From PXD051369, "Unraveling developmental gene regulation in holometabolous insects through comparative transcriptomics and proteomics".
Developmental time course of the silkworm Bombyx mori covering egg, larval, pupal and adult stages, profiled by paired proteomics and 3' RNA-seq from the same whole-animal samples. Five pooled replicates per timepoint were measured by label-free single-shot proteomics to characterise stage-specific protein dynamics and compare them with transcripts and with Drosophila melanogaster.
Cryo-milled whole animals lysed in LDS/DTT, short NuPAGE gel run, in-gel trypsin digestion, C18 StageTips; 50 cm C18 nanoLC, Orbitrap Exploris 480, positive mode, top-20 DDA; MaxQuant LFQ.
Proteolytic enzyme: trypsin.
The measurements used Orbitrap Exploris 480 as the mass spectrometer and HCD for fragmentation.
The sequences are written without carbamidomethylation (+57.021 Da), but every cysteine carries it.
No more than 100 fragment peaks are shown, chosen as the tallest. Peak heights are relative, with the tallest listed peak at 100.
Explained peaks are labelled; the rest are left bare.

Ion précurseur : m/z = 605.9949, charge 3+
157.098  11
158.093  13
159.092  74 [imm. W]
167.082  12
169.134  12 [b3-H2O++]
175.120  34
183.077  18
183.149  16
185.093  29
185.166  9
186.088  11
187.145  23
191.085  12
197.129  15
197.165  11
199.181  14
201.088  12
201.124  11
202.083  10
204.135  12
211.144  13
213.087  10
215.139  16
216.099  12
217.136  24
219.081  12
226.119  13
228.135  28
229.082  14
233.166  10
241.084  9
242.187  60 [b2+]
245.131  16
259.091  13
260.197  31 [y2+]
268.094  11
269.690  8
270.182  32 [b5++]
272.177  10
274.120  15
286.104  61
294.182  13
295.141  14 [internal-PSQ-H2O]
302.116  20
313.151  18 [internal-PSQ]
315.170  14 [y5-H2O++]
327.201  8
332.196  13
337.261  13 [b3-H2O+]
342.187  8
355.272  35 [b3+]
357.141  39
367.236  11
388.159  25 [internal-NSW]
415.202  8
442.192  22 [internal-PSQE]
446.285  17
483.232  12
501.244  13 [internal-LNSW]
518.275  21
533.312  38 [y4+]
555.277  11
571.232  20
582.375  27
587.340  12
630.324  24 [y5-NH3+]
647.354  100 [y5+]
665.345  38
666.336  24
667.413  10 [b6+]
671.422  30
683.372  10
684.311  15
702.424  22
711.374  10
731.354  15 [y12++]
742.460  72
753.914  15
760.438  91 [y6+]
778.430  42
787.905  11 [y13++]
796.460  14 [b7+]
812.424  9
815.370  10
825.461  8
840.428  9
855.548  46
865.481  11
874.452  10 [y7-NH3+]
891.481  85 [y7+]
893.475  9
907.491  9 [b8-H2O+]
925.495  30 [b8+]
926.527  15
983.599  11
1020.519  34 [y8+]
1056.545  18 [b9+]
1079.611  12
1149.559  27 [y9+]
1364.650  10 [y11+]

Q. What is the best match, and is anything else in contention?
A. LKLPSQEEMLNSWLK [very high, 99%]
Probable second peptide in the scan: MSTLLFWQGK (2+), giving y2+ 204.135, b2+ 219.081, y3+ 332.196, y4+ 518.275, y5+ 665.345, y6+ 778.430